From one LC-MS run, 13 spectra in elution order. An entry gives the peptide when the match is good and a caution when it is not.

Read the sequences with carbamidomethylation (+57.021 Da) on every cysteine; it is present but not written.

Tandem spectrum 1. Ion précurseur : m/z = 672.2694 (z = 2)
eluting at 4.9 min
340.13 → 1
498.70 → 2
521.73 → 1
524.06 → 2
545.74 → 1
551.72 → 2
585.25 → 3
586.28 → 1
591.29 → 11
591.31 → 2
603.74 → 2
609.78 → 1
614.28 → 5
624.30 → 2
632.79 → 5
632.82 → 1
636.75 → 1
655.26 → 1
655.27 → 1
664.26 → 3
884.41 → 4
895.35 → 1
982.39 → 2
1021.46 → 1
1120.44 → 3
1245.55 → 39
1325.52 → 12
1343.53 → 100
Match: HSHSHS(+79.97)PMSTR, probability 85%; or something unlisted, probability 15%
Modifications: phosphorylation on S6
Formula: C50H79N20O20PS
Error: +0.3 ppm
Cleavages seen: 4 of 10
Measured neutral mass: 1342.524 Da
Peak labels: {"551.72": "y9-NH3^2", "591.29": "y5", "603.74": "y10^2", "655.27": "b6-H3PO4", "884.41": "y8-H3PO4", "895.35": "y7", "982.39": "y8", "1021.46": "y9-H3PO4", "1343.53": "precursor"}

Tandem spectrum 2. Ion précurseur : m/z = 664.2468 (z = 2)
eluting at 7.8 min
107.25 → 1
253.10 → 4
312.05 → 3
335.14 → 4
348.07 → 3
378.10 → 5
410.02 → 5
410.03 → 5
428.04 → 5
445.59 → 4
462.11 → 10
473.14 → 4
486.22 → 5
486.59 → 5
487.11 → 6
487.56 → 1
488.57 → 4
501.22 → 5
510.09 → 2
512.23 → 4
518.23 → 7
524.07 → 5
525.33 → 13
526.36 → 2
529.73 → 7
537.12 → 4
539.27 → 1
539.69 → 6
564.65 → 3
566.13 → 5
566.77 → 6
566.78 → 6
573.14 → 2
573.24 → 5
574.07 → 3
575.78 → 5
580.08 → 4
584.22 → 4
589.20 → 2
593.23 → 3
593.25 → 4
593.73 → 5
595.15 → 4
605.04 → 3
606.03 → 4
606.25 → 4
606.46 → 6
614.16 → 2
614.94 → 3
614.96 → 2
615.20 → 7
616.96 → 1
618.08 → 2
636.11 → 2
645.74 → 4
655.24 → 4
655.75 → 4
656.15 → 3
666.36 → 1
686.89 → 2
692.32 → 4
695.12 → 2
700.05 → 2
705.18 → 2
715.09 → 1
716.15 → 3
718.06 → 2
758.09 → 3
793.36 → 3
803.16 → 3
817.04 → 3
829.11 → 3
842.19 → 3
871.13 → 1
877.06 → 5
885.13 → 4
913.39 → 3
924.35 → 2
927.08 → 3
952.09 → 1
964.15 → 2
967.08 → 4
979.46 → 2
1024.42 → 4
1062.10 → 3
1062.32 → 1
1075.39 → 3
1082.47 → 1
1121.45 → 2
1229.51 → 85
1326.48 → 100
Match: HDS(+79.97)DTS(+79.97)PPRR, probability 75%; or HDS(+79.97)DT(+79.97)SPPRR, probability 10%; or HDSDT(+79.97)S(+79.97)PPRR, probability 5%
Measured neutral mass: 1326.479 Da
Peak labels under the best match: {"253.10": "b2", "525.33": "y4", "655.24": "precursor-H2O^2", "692.32": "y5", "705.18": "b6-H3PO4", "793.36": "y6", "803.16": "b6", "1075.39": "y8"}

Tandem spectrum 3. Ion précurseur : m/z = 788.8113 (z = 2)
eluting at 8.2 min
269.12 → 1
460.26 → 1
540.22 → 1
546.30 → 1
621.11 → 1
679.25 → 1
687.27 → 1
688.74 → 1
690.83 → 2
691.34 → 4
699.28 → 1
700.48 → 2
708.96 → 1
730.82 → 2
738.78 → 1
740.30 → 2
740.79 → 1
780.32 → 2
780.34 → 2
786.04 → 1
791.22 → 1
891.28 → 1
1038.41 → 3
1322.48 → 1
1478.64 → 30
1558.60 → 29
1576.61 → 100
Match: ERPS(+79.97)SREDT(+79.97)PSR, probability 20%; or ERPSS(+79.97)REDT(+79.97)PSR, probability 15%; or ERPS(+79.97)SREDTPS(+79.97)R, probability 10%; or ERPSS(+79.97)REDTPS(+79.97)R, probability 10%; or something unlisted, probability 45%
Measured neutral mass: 1575.608 Da
Peak labels under the best match: {"269.12": "b2-NH3", "540.22": "y4", "1576.61": "precursor"}

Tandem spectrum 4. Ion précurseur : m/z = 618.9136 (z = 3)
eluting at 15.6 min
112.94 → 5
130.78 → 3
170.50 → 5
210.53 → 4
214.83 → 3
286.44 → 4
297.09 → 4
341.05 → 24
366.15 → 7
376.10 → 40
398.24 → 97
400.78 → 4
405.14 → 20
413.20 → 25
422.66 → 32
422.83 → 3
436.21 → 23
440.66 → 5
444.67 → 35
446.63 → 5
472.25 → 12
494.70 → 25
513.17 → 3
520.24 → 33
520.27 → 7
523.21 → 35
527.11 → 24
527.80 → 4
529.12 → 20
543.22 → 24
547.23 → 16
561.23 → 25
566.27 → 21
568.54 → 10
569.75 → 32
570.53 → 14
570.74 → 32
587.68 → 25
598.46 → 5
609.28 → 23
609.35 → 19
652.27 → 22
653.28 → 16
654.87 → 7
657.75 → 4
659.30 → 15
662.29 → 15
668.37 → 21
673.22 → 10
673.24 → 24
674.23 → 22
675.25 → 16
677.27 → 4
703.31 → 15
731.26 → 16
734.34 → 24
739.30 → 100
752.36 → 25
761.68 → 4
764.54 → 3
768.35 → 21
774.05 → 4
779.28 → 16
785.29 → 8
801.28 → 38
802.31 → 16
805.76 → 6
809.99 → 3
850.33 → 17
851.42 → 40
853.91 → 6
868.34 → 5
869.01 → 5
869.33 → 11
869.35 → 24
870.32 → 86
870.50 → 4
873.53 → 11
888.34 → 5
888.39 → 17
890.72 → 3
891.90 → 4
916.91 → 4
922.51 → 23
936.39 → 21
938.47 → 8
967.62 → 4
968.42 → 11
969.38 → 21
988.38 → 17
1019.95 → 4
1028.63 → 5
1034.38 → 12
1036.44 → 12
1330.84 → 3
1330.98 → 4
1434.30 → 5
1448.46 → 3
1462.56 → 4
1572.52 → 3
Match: AHS(+79.97)PAEGASVESSS(+79.97)PGPK, probability 70%; or AHS(+79.97)PAEGASVESS(+79.97)SPGPK, probability 15%
Measured neutral mass: 1853.719 Da
Peak labels under the best match: {"376.10": "b3", "398.24": "y4", "444.67": "b9^2", "547.23": "y5-H2O", "652.27": "y6", "673.24": "b6", "703.31": "b8-H3PO4", "739.30": "y7", "801.28": "b8", "850.33": "y8-H2O", "868.34": "y8", "870.32": "b9-H2O", "888.34": "b9", "969.38": "b10-H2O", "1036.44": "y10-H2O"}

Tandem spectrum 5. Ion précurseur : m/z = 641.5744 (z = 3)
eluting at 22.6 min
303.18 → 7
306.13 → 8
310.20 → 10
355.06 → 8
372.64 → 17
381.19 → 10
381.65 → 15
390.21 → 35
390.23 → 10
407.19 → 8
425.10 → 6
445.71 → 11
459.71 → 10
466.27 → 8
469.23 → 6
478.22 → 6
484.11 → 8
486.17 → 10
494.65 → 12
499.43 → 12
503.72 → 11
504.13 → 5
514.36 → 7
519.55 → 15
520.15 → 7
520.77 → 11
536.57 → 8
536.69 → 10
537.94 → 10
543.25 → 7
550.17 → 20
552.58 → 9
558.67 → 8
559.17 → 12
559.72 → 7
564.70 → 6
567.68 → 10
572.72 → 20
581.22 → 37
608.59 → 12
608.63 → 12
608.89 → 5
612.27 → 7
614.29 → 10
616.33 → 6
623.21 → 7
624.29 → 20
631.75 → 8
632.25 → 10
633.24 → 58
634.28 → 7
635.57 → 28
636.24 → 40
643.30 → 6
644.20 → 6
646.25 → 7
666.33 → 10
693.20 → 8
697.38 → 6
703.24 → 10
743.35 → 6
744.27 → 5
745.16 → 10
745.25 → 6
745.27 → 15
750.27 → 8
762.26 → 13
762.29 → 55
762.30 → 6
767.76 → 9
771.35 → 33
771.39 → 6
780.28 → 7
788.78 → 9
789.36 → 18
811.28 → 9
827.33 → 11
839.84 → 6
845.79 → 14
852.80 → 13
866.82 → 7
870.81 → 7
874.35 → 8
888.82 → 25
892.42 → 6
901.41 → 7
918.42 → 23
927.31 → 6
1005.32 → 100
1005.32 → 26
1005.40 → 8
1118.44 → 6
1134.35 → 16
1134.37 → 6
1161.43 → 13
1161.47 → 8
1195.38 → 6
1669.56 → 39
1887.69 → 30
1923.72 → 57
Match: FAQHGTFEY(+79.97)EY(+79.97)SQR, probability 99%
Modifications: phosphorylation on Y9 and phosphorylation on Y11
Formula: C80H109N21O31P2
Error: -3.1 ppm
Cleavages seen: 8 of 13
Measured neutral mass: 1921.701 Da
Peak labels: {"303.18": "y2", "372.64": "y5-H2O^2", "381.65": "y5^2", "390.21": "y3", "459.71": "b8^2", "494.65": "y6-NH3^2", "520.15": "int(FEY(+79.97))", "558.67": "y7-H2O^2", "559.17": "y7-NH3^2", "567.68": "y7^2", "572.72": "b9-NH3^2", "581.22": "b9^2", "624.29": "b6-H2O", "633.24": "y4", "635.57": "precursor-H2O^3", "744.27": "y5-H2O", "745.25": "y5-NH3", "762.29": "y5", "771.35": "b7-H2O", "780.28": "y11-NH3^2", "788.78": "y11^2", "789.36": "b7", "852.80": "y12^2", "918.42": "b8", "1005.32": "y6", "1134.35": "y7", "1161.43": "b9"}

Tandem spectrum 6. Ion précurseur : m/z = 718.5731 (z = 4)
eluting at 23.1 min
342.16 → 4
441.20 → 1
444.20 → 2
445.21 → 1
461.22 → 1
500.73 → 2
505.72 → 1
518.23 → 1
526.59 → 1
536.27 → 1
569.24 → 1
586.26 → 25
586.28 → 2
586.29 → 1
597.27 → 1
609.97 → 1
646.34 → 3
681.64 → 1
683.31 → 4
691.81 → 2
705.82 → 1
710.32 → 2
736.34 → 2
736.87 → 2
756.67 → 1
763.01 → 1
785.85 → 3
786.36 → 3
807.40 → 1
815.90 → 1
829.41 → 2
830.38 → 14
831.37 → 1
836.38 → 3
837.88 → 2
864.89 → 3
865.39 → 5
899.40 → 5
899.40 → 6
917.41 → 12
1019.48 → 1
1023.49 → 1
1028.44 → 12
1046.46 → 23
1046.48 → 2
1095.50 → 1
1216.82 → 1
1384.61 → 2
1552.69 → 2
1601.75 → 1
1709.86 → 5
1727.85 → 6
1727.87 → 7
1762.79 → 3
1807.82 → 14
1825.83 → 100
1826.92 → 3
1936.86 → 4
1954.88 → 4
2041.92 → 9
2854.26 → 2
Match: RGEGDAPFSEPGTTSTQRPSS(+79.97)PETATK, probability 65%; or RGEGDAPFSEPGTTSTQRPS(+79.97)SPETATK, probability 10%; or something unlisted, probability 25%
Measured neutral mass: 2870.263 Da
Peak labels under the best match: {"342.16": "b7^2", "586.26": "b6", "646.34": "y6", "683.31": "b7", "691.81": "y12^2", "736.87": "y14-H3PO4^2", "785.85": "y14^2", "786.36": "y22^3", "815.90": "y16-H3PO4^2", "830.38": "b8", "836.38": "y15^2", "864.89": "y16^2", "865.39": "y16^2 M+1", "899.40": "b9-H2O", "917.41": "b9", "1028.44": "b10-H2O", "1046.46": "b10", "1384.61": "b14-H2O", "1552.69": "y14-H2O", "1727.85": "y17-H3PO4", "1807.82": "y17-H2O", "1825.83": "y17", "1936.86": "y18-H2O", "1954.88": "y18", "2041.92": "y19"}

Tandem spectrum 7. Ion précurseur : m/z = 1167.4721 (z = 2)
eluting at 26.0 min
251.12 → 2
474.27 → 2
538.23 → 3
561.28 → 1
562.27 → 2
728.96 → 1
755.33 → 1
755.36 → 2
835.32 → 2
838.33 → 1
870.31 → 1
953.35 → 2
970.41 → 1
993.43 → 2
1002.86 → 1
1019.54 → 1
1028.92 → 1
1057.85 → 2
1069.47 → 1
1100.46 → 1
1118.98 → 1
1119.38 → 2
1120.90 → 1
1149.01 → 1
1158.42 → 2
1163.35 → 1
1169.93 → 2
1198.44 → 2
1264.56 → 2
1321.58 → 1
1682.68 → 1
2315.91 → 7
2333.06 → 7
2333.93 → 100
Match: S(+79.97)LDGLSEACGGAGSSGSAESGAGGGR, probability 40%; or SLDGLS(+79.97)EACGGAGSSGSAESGAGGGR, probability 20%; or something unlisted, probability 40%
Measured neutral mass: 2332.930 Da
Peak labels under the best match: {"561.28": "y7", "755.36": "b8-H3PO4", "835.32": "b8-H2O", "1100.46": "b12-H3PO4", "1198.44": "b12", "1264.56": "y16", "1321.58": "y17", "2333.93": "precursor"}

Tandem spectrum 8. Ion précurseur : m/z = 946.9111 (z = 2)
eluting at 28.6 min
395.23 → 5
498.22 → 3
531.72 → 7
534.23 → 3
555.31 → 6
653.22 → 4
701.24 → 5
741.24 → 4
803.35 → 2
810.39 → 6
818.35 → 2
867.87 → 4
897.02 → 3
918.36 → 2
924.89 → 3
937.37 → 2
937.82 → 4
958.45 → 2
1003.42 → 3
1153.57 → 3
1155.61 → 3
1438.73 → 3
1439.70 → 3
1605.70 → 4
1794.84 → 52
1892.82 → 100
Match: SAES(+79.97)PTSPVTSETGSTFK, probability 55%; or SAESPTS(+79.97)PVTSETGSTFK, probability 25%; or SAESPT(+79.97)SPVTSETGSTFK, probability 10%
Measured neutral mass: 1891.808 Da
Peak labels under the best match: {"395.23": "y3", "653.22": "b6", "803.35": "y15^2", "867.87": "y16^2", "918.36": "b9-H2O", "1153.57": "y11", "1605.70": "y15", "1892.82": "precursor"}

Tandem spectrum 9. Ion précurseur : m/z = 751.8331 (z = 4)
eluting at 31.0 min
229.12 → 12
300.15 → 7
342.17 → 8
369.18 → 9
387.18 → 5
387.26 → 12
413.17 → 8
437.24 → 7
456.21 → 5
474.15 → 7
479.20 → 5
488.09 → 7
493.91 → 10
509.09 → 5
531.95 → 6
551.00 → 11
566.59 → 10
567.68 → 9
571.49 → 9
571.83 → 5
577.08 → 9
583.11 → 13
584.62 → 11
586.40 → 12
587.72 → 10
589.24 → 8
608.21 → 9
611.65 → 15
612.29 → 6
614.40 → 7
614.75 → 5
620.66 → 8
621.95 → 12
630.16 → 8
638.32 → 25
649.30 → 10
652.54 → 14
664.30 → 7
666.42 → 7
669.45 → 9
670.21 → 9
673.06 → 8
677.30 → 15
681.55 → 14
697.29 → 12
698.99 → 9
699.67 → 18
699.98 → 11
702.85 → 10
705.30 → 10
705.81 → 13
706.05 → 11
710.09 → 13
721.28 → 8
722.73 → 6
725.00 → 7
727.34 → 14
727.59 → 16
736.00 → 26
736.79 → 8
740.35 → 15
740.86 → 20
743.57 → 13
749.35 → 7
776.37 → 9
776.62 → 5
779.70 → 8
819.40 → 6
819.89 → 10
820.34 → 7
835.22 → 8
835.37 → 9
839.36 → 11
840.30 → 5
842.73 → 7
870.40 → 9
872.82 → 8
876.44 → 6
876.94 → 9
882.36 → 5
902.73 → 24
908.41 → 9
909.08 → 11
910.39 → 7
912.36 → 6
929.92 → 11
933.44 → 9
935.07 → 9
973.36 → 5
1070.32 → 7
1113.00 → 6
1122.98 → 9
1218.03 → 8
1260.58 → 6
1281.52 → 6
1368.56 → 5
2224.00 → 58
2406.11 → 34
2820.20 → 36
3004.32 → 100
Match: ALDSNS(+79.97)LENDDLSAPGREPGHFNPESR, probability 85%; or ALDS(+79.97)NSLENDDLSAPGREPGHFNPESR, probability 5%
Modifications: phosphorylation on S6
Formula: C121H187N38O50P
Error: +1.2 ppm
Cleavages seen: 11 of 26
Measured neutral mass: 3003.303 Da
Peak labels under the best match: {"300.15": "b3", "369.18": "b4-H2O", "387.18": "b4", "474.15": "int(ENDD)", "493.91": "y13^3", "698.99": "y19^3", "727.34": "precursor-H3PO4^4", "727.59": "precursor-H3PO4^4 M+1", "740.35": "y13^2", "740.86": "y13^2 M+1", "749.35": "y6", "779.70": "y21^3", "819.40": "y15^2", "819.89": "y15^2 M+1", "835.37": "y22^3", "933.44": "y17^2", "1260.58": "y23-H3PO4^2", "2224.00": "y20", "2406.11": "y22-H3PO4", "2820.20": "y25", "3004.32": "precursor"}

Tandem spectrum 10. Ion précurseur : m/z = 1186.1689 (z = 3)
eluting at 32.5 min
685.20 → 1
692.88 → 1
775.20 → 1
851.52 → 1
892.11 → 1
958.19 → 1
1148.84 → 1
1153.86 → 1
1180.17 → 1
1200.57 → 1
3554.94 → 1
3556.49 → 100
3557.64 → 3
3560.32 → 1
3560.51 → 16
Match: DS(+79.97)SGQEDETQSSNDDPSQSVASQDAQEIIRPR, probability 20%; or DSS(+79.97)GQEDETQSSNDDPSQSVASQDAQEIIRPR, probability 20%; or DSSGQEDET(+79.97)QSSNDDPSQSVASQDAQEIIRPR, probability 10%; or something unlisted, probability 50%
Measured neutral mass: 3555.485 Da
Peak labels under the best match: {"1180.17": "precursor-H2O^3", "1200.57": "y22^2", "3556.49": "precursor"}

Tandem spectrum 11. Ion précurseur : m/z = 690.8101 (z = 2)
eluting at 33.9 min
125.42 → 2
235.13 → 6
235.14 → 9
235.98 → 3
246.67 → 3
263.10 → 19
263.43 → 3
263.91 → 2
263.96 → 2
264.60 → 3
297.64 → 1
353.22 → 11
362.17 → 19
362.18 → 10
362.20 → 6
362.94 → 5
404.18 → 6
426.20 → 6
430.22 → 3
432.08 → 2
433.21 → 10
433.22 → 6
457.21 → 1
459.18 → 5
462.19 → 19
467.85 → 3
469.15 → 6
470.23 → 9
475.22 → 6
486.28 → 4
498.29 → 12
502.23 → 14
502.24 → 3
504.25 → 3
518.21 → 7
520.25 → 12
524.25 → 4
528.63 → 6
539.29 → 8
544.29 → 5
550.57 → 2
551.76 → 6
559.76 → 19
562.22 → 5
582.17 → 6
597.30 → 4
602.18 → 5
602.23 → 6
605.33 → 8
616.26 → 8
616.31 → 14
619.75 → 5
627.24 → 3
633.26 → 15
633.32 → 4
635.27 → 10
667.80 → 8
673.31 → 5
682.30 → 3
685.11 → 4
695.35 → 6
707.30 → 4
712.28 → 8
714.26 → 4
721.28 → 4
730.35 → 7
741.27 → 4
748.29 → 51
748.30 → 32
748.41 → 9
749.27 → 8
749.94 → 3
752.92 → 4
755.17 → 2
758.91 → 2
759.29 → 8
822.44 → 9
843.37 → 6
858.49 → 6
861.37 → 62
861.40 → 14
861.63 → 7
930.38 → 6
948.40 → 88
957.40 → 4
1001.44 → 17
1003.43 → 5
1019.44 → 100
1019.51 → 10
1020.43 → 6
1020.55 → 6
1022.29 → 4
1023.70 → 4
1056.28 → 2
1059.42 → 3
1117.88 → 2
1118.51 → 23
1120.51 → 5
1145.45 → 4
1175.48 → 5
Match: DFVASIDATY(+79.97)AK, probability 99%
Modifications: phosphorylation on Y10
Formula: C59H90N13O23P
Error: +3.4 ppm
Cleavages seen: 7 of 11
Measured neutral mass: 1379.606 Da
Peak labels: {"263.10": "b2", "362.17": "b3", "502.23": "b5-H2O", "559.76": "y10^2", "562.22": "y4", "605.33": "a6", "633.26": "y5", "633.32": "b6", "748.29": "y6", "843.37": "y7-H2O", "861.37": "y7", "948.40": "y8", "1001.44": "y9-H2O", "1019.44": "y9", "1118.51": "y10", "1145.45": "b10-H2O"}

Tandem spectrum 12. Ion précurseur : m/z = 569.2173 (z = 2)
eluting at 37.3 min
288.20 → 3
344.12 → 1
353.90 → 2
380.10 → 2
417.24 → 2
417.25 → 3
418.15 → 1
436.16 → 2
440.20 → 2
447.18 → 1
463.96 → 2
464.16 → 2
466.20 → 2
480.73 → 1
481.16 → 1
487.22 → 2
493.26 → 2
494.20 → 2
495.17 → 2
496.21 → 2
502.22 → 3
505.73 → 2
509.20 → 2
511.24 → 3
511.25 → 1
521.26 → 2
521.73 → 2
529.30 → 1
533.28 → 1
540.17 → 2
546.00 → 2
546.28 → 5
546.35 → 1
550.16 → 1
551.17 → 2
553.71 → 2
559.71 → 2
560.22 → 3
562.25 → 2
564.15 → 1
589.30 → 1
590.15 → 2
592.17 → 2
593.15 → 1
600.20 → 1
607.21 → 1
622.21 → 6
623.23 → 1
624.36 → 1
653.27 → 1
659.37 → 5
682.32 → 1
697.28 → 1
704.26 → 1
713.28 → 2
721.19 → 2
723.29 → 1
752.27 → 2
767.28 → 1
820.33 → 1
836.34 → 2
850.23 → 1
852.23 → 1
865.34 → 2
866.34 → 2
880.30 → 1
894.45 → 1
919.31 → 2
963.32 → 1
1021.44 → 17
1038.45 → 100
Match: RTS(+79.97)S(+79.97)EELR, probability 50%; or RT(+79.97)SS(+79.97)EELR, probability 35%; or something unlisted, probability 15%
Measured neutral mass: 1136.420 Da
Peak labels under the best match: {"288.20": "y2", "417.25": "y3", "546.28": "y4", "560.22": "precursor-H2O^2", "623.23": "b5-H3PO4", "713.28": "y5", "721.19": "b5", "752.27": "b6-H3PO4", "850.23": "b6", "865.34": "b7-H3PO4", "866.34": "b7-H3PO4 M+1", "880.30": "y6", "963.32": "b7"}

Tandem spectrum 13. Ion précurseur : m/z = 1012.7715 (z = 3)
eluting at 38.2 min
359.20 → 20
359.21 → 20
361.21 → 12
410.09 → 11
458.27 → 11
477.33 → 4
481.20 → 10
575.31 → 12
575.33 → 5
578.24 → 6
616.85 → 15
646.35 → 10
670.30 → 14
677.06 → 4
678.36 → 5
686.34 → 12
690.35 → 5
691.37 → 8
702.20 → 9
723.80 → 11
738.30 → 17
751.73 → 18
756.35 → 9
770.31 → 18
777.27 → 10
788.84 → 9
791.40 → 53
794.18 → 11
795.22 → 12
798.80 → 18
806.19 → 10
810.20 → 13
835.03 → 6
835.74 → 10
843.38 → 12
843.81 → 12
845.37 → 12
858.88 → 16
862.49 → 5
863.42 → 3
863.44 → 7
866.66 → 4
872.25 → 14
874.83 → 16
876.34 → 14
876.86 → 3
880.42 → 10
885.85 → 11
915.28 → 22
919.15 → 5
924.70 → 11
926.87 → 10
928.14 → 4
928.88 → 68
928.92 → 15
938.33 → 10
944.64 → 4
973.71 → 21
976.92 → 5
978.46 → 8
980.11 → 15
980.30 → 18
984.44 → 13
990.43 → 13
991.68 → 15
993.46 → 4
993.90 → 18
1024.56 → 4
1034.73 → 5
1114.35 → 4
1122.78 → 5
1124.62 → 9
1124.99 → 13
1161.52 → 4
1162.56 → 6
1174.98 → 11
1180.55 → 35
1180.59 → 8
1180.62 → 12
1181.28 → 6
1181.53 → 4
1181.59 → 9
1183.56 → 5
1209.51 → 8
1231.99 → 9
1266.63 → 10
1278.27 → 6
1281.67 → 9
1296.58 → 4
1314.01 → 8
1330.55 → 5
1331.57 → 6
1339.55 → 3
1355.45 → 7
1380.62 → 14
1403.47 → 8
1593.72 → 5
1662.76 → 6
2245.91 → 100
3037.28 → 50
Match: GIQLYDTPYEPEGQS(+79.97)VDSDSESTVSPR, probability 45%; or GIQLYDTPYEPEGQSVDS(+79.97)DSESTVSPR, probability 25%; or GIQLYDTPYEPEGQSVDSDS(+79.97)ESTVSPR, probability 15%
Measured neutral mass: 3035.293 Da
Peak labels under the best match: {"359.20": "y3", "458.27": "y4", "575.31": "b5", "646.35": "y6", "690.35": "b6", "791.40": "b7", "928.88": "y17^2", "980.11": "precursor-H3PO4^3", "1124.99": "y21-H3PO4^2", "1161.52": "y11-H2O", "1162.56": "b10-H2O", "1180.55": "b10", "2245.91": "y20"}

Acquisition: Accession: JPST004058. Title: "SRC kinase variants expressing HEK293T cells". Source organism: Homo sapiens. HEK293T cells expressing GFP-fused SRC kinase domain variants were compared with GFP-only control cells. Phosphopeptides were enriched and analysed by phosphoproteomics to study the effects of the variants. Conditions of this sample: strain: HEK293T; material: cell lysate; extract: TiO2 phosphopeptide enrichment. The peptides result from digestion with trypsin.